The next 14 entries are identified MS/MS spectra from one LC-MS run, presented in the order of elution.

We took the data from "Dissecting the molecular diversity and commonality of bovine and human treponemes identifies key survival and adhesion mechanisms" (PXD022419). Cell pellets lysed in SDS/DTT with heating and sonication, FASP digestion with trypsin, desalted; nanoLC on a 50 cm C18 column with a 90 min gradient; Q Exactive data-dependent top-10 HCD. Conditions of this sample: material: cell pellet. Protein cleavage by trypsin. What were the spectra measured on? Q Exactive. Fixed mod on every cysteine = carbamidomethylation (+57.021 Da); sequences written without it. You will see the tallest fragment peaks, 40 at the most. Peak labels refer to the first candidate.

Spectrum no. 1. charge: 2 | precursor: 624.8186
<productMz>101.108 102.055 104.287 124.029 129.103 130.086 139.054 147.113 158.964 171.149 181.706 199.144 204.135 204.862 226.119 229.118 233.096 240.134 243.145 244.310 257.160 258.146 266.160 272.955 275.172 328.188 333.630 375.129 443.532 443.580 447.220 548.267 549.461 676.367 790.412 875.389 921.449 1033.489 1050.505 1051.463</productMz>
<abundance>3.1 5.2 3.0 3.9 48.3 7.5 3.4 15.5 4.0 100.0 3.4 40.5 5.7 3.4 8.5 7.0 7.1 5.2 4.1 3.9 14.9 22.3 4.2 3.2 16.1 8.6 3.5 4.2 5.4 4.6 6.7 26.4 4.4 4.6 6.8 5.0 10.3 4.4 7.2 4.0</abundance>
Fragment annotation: y1 +K = 147.113 | y2 +Q = 275.172 | y4 +GD = 447.220 | y5 +T = 548.267 | y6 +K = 676.367 | y7 +N = 790.412 | y8 +M = 921.449 | y9 +E = 1050.505 | b2 +VV = 199.144 | b3 +E = 328.188 | y1-H2O = 129.103 | y1-NH3 = 130.086 | y2-H2O = 257.160 | y2-NH3 = 258.146 | a2 = 171.149 | internal VE = 229.118 | internal NK = 243.145 | imm. K = 101.108 | imm. E = 102.055
Match: VVEMNKTGDQK
How sure: very strong, 99%

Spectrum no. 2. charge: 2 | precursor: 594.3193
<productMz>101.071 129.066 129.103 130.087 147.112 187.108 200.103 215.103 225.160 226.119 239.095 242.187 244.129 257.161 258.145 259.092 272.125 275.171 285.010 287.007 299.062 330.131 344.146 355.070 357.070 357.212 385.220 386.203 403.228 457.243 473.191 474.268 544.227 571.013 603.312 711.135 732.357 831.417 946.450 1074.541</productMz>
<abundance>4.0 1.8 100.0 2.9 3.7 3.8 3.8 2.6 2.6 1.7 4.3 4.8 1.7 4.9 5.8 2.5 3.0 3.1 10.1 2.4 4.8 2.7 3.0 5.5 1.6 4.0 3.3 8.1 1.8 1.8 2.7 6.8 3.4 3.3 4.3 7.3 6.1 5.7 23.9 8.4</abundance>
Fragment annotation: y1 +K = 147.112 | y2 +Q = 275.171 | y3 +Q = 403.228 | y4 +A = 474.268 | y5 +E = 603.312 | y6 +E = 732.357 | y7 +V = 831.417 | y8 +D = 946.450 | y9 +K = 1074.541 | b2 +LK = 242.187 | b3 +D = 357.212 | b8 2+ = 457.243 | y1-H2O = 129.103 | y1-NH3 = 130.087 | y2-H2O = 257.161 | y2-NH3 = 258.145 | y3-H2O = 385.220 | y3-NH3 = 386.203 | b2-NH3 = 225.160 | internal EEA = 330.131 | internal DVE = 344.146 | internal DVEE = 473.191 | imm. Q = 101.071
Match: LKDVEEAQQK
How sure: very strong, 99%

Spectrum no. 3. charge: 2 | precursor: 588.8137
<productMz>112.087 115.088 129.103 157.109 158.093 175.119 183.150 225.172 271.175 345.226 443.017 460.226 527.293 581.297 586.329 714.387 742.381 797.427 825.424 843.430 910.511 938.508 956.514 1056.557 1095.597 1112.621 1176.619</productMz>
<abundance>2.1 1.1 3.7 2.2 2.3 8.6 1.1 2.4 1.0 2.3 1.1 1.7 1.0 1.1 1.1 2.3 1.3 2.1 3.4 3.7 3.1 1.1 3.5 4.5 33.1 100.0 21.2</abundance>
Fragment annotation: y1 +R = 175.119 | b4 = 527.293 | b7 +GAS = 742.381 | y1-H2O = 157.109 | y1-NH3 = 158.093 | y2-NH3 = 271.175 | y6-CH4SO = 586.329 | y8-CH4SO = 843.430 | y9-CH4SO = 956.514 | b8-CH4SO = 825.424 | b9-CH4SO = 938.508 | a7 = 714.387 | precursor = 1176.619 | imm. R-NH3 = 112.087
Match: RIQEGASM(+15.99)IR
How sure: strong, 90%

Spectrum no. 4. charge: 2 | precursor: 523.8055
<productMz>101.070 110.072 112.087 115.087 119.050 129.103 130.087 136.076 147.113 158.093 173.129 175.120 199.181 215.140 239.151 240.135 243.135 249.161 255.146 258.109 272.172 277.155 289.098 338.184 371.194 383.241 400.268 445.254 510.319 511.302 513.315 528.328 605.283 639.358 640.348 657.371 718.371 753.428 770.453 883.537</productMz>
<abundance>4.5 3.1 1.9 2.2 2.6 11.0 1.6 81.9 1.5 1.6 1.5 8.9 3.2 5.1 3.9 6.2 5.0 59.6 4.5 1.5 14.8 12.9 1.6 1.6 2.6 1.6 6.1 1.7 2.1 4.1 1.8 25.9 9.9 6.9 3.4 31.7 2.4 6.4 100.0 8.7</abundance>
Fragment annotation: y1 +R = 175.120 | y2 +P = 272.172 | y3 +K = 400.268 | y4 +Q = 528.328 | y5 +E = 657.371 | y6 +L = 770.453 | y7 +I = 883.537 | b2 +YI = 277.155 | y1-NH3 = 158.093 | y2-NH3 = 255.146 | y3-NH3 = 383.241 | y4-H2O = 510.319 | y4-NH3 = 511.302 | y5-H2O = 639.358 | y5-NH3 = 640.348 | y6-NH3 = 753.428 | a2 = 249.161 | internal LE-CO = 215.140 | internal LE = 243.135 | internal EQ = 258.109 | internal LEQ = 371.194 | imm. Q = 101.070 | imm. R-NH3 = 112.087 | imm. Y = 136.076
Match: YILEQKPR
How sure: very strong, 99%
Another precursor seems to contribute: TVHAEQNAICQAAR (3+, m/z 523.59): b3 = 338.184 | y4 = 445.254 | y5 = 605.283 | y6 = 718.371

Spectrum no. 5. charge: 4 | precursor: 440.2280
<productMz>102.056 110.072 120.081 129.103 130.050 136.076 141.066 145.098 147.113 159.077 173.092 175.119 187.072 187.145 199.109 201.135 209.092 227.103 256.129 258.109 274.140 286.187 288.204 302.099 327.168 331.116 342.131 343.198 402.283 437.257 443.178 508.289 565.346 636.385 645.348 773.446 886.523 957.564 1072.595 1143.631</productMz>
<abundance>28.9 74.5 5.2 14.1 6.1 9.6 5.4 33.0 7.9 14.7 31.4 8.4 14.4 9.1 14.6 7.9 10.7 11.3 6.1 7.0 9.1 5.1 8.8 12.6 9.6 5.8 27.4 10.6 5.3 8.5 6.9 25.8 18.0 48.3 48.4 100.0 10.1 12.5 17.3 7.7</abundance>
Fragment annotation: y1 +K = 147.113 | y3 +VR = 402.283 | y4 +Y = 565.346 | y5 +A = 636.385 | y6 +H = 773.446 | y7 +I = 886.523 | y8 +A = 957.564 | y9 +D = 1072.595 | y10 +A = 1143.631 | b2 +TA = 173.092 | b3 +T = 274.140 | y1-H2O = 129.103 | y2-NH3 = 286.187 | b3-H2O = 256.129 | a2 = 145.098 | internal DA-CO = 159.077 | internal DA = 187.072 | internal TP = 199.109 | internal PE-H2O = 209.092 | internal PE = 227.103 | internal ADA = 258.109 | internal DAD = 302.099 | internal PED = 342.131 | internal TPED = 443.178 | imm. E = 102.056 | imm. H = 110.072 | imm. Y = 136.076
Match: TATPEDADAIHAYVRK
How sure: very strong, 99%

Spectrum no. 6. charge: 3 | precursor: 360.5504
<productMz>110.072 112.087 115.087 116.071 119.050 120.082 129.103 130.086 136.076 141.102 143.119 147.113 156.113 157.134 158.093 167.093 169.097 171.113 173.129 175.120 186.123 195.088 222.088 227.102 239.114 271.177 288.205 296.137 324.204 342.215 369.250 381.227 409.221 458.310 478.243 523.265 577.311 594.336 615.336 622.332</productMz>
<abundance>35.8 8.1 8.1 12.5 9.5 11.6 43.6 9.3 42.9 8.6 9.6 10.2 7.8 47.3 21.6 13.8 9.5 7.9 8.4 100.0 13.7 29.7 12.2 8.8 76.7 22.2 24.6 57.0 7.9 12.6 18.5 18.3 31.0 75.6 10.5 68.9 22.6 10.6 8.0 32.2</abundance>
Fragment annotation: y1 +R = 175.120 | y2 +I = 288.205 | y4 +VA = 458.310 | b2 +TH = 239.114 | b3 +G = 296.137 | b4 +I = 409.221 | b5 +N = 523.265 | b6 +V = 622.332 | y1-NH3 = 158.093 | y2-NH3 = 271.177 | y3-NH3 = 342.215 | a4 = 381.227 | a6 = 594.336 | internal GI-CO = 143.119 | internal HG-CO = 167.093 | internal GI = 171.113 | internal HG = 195.088 | imm. H = 110.072 | imm. R-NH3 = 112.087
Match: THGINVVAIR
How sure: very strong, 99%

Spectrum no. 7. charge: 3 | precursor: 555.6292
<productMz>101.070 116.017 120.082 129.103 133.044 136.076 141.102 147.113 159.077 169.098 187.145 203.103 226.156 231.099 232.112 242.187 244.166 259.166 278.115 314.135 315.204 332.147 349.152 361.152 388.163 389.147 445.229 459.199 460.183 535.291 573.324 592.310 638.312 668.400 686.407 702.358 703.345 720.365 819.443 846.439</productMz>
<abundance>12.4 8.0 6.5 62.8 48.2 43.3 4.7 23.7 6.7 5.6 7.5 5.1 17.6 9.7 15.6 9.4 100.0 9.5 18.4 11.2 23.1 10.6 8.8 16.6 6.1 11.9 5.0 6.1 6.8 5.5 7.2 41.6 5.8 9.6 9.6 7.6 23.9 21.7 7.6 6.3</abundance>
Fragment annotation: y1 +K = 147.113 | y2 +P = 244.166 | y3 +A = 315.204 | y5 +GY = 535.291 | y6 +G = 592.310 | y7 +Q = 720.365 | y8 +V = 819.443 | b2 +LK = 242.187 | b5 +TET = 573.324 | b6 +L = 686.407 | b7 +C = 846.439 | y1-H2O = 129.103 | y2-H2O = 226.156 | y7-NH3 = 703.345 | b6-H2O = 668.400 | b13-H2O 2+ = 702.358 | internal AP-CO = 141.102 | internal AP = 169.098 | internal TE-CO = 203.103 | internal TE = 231.099 | internal GGY = 278.115 | internal TET-H2O = 314.135 | internal TET = 332.147 | internal GGYA = 349.152 | internal CVQ = 388.163 | internal TETL = 445.229 | imm. Q = 101.070 | imm. C(cam) = 133.044 | imm. Y = 136.076
Match: LKTETLCVQGGYAPK
How sure: very strong, 99%

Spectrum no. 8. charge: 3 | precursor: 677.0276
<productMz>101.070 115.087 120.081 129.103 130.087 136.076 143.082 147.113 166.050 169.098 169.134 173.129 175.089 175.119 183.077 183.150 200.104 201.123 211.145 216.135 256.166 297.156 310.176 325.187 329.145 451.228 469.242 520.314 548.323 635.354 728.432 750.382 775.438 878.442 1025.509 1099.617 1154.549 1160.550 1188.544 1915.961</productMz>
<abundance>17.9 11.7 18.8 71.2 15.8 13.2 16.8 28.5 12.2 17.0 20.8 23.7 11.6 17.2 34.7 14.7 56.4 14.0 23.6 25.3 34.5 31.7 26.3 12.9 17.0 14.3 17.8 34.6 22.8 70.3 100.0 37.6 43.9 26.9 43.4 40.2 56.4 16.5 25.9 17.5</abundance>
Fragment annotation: y1 +K = 147.113 | y7 = 728.432 | y18 = 1915.961 | b2 +IS = 201.123 | b11 = 1188.544 | y1-H2O = 129.103 | y1-NH3 = 130.087 | a2 = 173.129 | a11 = 1160.550 | imm. Q = 101.070
Match: ISGDERIDNTSLPAQTAIK
How sure: strong, 90%
Another precursor seems to contribute: AQEFQDSPIYR (2+, m/z 677.33): y1 = 175.119 | b2 = 200.104 | b3 = 329.145 | y4 = 548.323 | y5 = 635.354 | y6 = 750.382 | y7 = 878.442 | y8 = 1025.509 | y9 = 1154.549

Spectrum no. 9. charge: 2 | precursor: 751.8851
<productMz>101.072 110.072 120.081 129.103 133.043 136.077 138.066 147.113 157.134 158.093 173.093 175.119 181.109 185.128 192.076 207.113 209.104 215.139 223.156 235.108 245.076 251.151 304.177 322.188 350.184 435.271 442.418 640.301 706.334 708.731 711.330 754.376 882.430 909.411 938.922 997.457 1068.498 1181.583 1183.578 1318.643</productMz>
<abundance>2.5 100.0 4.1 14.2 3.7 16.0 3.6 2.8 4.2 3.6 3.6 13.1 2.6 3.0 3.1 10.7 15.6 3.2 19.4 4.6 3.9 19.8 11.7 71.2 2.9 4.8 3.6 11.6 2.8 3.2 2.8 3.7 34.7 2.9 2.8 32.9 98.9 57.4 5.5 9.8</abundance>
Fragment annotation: y1 +R = 175.119 | y6 = 640.301 | y8 +EI = 882.430 | y9 +D = 997.457 | y10 +A = 1068.498 | y11 +L = 1181.583 | y12 +H = 1318.643 | b2 +IA = 185.128 | b3 +H = 322.188 | b4 +L = 435.271 | y1-NH3 = 158.093 | b3-H2O = 304.177 | a2 = 157.134 | internal AH-CO = 181.109 | internal AY-CO = 207.113 | internal AH = 209.104 | internal HL-CO = 223.156 | internal AY = 235.108 | internal DE = 245.076 | internal HL = 251.151 | imm. H = 110.072 | imm. Y = 136.077
Match: IAHLADEISAYGSR
How sure: very strong, 99%

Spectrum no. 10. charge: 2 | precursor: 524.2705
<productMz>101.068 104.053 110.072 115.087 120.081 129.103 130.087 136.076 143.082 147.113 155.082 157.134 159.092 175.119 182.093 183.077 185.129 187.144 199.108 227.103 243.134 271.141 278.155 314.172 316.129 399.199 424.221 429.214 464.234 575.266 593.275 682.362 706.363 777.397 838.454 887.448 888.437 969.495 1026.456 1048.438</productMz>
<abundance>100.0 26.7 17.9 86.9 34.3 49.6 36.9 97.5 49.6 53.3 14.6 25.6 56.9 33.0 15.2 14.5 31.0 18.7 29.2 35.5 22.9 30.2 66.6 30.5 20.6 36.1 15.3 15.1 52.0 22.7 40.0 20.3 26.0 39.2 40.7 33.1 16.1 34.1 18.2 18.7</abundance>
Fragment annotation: y1 +K = 147.113 | y2 +M = 278.155 | y3 +W = 464.234 | y4 +E = 593.275 | y5 +I = 706.363 | y6 +A = 777.397 | b2 +AA = 143.082 | b3 +Q = 271.141 | y1-H2O = 129.103 | y1-NH3 = 130.087 | y4-H2O = 575.266 | y7-H2O = 887.448 | y7-NH3 = 888.437 | a2 = 115.087 | internal AI-CO = 157.134 | internal AI = 185.129 | internal IE = 243.134 | internal AIE = 314.172 | internal EW = 316.129 | internal IEW = 429.214 | imm. M = 104.053 | imm. W = 159.092
Match: AAQAIEWMK
How sure: very strong, 99%

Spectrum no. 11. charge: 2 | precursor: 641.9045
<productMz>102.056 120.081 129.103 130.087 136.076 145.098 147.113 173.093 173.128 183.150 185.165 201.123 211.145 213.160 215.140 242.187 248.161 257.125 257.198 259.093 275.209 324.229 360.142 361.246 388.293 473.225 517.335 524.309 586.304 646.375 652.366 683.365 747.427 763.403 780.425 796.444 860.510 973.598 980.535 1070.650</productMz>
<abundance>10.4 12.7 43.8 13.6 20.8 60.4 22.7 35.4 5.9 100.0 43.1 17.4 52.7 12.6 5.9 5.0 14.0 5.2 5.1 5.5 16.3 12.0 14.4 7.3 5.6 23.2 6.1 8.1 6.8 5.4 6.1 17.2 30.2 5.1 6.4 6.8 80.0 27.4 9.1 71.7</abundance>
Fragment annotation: y1 +K = 147.113 | y2 +K = 275.209 | y3 +I = 388.293 | y4 +E = 517.335 | y5 +E = 646.375 | y6 +T = 747.427 | y7 +L = 860.510 | y8 +I = 973.598 | y9 +P = 1070.650 | b2 +VL = 213.160 | y1-H2O = 129.103 | y1-NH3 = 130.087 | y2-H2O = 257.198 | a2 = 185.165 | internal LPI = 324.229 | internal TEE = 360.142 | internal LTEE = 473.225 | internal PILTEE = 683.365 | imm. E = 102.056
Match: VLPILTEEIKK
How sure: very strong, 99%
Another precursor seems to contribute: TAESLQQYLTK (2+, m/z 641.34): b2 = 173.093 | y2 = 248.161 | y3 = 361.246 | y4 = 524.309 | y5 = 652.366 | y6 = 780.425

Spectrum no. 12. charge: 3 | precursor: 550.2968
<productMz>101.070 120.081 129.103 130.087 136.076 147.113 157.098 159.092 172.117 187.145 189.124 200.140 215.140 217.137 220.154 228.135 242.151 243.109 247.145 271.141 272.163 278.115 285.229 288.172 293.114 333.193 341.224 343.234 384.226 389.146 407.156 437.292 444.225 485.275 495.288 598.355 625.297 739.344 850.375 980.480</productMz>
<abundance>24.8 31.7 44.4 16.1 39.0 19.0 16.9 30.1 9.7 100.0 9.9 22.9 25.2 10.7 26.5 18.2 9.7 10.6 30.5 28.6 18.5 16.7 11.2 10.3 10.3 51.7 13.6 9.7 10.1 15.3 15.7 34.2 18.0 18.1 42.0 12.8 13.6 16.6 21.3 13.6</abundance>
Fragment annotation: y1 +K = 147.113 | y2 +W = 333.193 | y4 +YE = 625.297 | y5 +N = 739.344 | y7 +IQ = 980.480 | b2 +TL = 215.140 | b3 +G = 272.163 | b5 +VN = 485.275 | b6 +I = 598.355 | y1-H2O = 129.103 | y1-NH3 = 130.087 | y3-H2O = 444.225 | y6-NH3 = 850.375 | a2 = 187.145 | internal GV = 157.098 | internal NI-CO = 200.140 | internal NI = 228.135 | internal IQ = 242.151 | internal QN = 243.109 | internal GVN = 271.141 | internal NY = 278.115 | internal YE = 293.114 | internal LGVN = 384.226 | internal NYE-H2O = 389.146 | internal NYE = 407.156 | imm. Q = 101.070 | imm. Y = 136.076 | imm. W = 159.092
Match: TLGVNIAIQNYEWK
How sure: very strong, 99%

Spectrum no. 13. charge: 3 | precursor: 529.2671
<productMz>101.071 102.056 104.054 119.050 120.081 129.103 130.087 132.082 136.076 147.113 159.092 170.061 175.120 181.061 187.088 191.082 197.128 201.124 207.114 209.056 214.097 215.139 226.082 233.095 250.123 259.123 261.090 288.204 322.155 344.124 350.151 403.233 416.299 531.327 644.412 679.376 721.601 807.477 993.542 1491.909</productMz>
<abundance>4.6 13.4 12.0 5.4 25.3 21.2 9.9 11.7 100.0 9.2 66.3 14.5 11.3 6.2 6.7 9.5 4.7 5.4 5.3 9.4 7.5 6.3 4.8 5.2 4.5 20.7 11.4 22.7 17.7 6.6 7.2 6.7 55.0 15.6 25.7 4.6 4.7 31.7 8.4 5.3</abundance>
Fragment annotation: y1 +K = 147.113 | y3 +LR = 416.299 | y4 +D = 531.327 | y5 +L = 644.412 | y6 +Y = 807.477 | y1-H2O = 129.103 | y1-NH3 = 130.087 | b2-H2O = 226.082 | a1 = 102.056 | internal YW-CO = 322.155 | internal YW = 350.151 | imm. Y = 136.076 | imm. W = 159.092
Match: ENYWWYLDLRK
How sure: very strong, 99%

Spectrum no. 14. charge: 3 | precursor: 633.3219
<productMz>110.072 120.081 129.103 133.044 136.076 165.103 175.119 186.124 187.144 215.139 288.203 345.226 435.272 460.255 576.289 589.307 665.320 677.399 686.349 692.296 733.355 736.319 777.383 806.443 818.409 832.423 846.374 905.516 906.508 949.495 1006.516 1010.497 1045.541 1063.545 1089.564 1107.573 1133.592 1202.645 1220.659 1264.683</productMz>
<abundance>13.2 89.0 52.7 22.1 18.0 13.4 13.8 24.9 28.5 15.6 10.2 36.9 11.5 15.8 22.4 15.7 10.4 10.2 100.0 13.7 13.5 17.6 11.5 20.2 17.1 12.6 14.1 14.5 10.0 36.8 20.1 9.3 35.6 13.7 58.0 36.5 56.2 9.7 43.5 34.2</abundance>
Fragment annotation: y1 +R = 175.119 | y3 +LG = 345.226 | y4 +D = 460.255 | y6 +PE = 686.349 | y7 +C = 846.374 | b4 = 435.272 | b6 +LE = 677.399 | b7 +E = 806.443 | b8 +V = 905.516 | imm. H = 110.072 | imm. F = 120.081 | imm. C(cam) = 133.044
Match: ILAHLEEVFCPEDLGR
How sure: very strong, 99%